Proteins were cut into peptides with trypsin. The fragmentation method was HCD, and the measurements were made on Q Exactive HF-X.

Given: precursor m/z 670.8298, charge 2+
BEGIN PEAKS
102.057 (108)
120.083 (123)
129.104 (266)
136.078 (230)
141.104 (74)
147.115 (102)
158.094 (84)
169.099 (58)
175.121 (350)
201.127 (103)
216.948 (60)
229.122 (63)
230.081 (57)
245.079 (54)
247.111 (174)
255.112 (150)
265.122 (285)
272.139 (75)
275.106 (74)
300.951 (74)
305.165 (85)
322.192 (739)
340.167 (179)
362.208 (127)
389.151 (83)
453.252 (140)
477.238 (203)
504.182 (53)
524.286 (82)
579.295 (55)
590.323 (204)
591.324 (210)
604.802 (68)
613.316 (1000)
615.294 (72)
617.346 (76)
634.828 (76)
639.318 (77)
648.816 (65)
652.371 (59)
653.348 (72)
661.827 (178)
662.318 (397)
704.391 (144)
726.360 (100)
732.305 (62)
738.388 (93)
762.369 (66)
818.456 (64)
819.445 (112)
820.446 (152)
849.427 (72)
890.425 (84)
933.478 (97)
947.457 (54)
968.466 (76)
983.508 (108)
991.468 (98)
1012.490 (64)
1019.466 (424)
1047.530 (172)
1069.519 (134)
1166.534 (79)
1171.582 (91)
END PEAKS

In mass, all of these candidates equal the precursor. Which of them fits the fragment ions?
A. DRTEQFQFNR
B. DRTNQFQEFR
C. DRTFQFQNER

Candidate B.

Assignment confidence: 0.99
Ions assigned: 102.057 -> Imm-E, 120.083 -> Imm-F, 158.094 -> y1-NH3, 175.121 -> y1, 255.112 -> b2-NH3, 272.139 -> b2, 305.165 -> y2-NH3, 322.192 -> y2, 579.295 -> y4, 604.802 -> y9-NH3^2, 613.316 -> y9^2, 615.294 -> b5, 661.827 -> precursor-H2O^2, 662.318 -> precursor-NH3^2, 726.360 -> y5, 762.369 -> b6, 890.425 -> b7, 968.466 -> y7, 991.468 -> a8, 1019.466 -> b8, 1069.519 -> y8, 1166.534 -> b9